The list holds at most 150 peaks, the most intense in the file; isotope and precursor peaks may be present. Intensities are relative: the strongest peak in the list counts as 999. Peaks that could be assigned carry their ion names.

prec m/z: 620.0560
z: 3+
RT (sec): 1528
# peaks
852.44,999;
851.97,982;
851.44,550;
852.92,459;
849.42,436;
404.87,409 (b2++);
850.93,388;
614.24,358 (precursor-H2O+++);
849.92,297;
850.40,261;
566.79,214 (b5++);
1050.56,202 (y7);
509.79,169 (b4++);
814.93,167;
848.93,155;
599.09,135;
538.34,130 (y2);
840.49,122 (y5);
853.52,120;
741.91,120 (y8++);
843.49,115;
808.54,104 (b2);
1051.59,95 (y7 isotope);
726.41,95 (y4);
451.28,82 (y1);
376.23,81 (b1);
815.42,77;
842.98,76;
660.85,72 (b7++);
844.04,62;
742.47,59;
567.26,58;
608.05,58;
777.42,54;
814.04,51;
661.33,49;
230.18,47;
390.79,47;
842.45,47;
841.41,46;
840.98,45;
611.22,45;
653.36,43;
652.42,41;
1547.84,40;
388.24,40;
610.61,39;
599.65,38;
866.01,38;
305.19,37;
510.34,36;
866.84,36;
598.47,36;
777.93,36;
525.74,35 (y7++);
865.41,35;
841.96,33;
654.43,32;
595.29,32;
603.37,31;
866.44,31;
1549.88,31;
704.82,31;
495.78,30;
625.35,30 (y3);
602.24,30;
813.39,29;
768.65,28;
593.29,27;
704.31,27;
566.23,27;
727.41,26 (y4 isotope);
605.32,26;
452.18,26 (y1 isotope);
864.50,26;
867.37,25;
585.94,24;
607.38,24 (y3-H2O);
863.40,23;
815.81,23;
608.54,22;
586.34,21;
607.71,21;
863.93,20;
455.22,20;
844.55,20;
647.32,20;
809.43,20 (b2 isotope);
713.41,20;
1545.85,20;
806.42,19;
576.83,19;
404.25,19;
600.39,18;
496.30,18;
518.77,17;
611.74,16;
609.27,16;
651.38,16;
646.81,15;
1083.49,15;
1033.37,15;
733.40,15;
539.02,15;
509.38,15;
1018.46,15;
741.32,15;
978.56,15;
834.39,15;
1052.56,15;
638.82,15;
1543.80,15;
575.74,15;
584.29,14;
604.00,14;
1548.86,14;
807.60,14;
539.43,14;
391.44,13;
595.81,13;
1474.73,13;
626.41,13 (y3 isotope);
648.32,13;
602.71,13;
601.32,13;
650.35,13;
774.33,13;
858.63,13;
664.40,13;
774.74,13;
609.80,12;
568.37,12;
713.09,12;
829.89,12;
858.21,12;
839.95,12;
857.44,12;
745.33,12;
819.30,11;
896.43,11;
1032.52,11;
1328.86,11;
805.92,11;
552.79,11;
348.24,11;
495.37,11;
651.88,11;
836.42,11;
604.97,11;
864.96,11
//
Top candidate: [TMTpro]-AK[TMTpro]PLNTSSK[TMTpro], 99%
Modified residues: a TMTpro tag on the N-terminus, a TMTpro tag on K2 and a TMTpro tag on K9
Calculated mass: 1857.1505 Da
Error: -2.3 ppm
Share of listed intensity explained: 23%
Cleavages seen: 7 of 8
Organism: Homo sapiens

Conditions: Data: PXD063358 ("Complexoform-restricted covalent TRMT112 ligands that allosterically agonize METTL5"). Source organism: Homo sapiens. Sample conditions: strain: Ramos; material: cells; extract: streptavidin enrichment of probe-labelled proteins (protein-directed ABPP); method: TMT multiplex, MS3, Orbitrap; multiplexed conditions: DMSO or competitors FWG-1A, FWG-1B, FWG-2A, FWG-2B (50 µM, 3 h) followed by alkyne probes FWG-3A, FWG-3B, FWG-4A, FWG-4B (10 µM, 1 h); fraction: 09. The digestion used trypsin. Fragmentation mode: CID. Expect fragment mass errors of up to 0.5 m/z.